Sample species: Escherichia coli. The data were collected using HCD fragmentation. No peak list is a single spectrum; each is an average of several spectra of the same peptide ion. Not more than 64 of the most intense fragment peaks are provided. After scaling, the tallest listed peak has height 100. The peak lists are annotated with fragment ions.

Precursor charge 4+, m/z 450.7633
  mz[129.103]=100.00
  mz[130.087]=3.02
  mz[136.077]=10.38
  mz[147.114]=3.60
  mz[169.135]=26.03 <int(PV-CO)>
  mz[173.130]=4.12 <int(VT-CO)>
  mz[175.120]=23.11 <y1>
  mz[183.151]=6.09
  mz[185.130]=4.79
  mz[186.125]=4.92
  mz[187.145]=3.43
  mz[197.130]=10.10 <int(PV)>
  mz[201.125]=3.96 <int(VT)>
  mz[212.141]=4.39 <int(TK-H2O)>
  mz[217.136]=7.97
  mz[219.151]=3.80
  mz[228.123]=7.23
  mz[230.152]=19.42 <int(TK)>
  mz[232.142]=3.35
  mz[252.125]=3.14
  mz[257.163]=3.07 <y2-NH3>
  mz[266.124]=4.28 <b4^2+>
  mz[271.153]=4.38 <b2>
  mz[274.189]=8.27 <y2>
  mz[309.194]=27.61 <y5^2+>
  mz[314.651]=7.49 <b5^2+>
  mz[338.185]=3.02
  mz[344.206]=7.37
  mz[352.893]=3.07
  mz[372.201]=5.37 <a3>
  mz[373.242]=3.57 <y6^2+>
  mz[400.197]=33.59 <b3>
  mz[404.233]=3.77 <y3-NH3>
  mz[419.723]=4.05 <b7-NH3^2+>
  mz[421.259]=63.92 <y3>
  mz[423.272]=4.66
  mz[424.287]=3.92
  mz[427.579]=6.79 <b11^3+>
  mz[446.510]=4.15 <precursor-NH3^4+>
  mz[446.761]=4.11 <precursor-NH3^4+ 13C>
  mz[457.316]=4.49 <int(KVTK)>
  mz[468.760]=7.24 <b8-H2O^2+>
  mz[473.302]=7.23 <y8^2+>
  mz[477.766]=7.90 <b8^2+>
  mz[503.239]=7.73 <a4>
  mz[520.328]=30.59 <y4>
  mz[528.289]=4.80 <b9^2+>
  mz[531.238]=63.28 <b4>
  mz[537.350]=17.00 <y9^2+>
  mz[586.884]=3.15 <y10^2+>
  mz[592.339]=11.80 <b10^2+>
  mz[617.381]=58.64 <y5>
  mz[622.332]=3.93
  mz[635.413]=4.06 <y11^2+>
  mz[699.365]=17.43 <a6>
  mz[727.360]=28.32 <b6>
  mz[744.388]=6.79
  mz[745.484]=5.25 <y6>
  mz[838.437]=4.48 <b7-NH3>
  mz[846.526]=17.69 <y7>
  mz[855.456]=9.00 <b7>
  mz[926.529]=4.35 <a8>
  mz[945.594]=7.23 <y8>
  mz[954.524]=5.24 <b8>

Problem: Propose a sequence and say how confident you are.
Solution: NREMPVKVTKPVFVR
ID confidence: 99%
Could also be: -

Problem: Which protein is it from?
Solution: Aminomethyltransferase (gcvT, P27248), residues 344 to 358.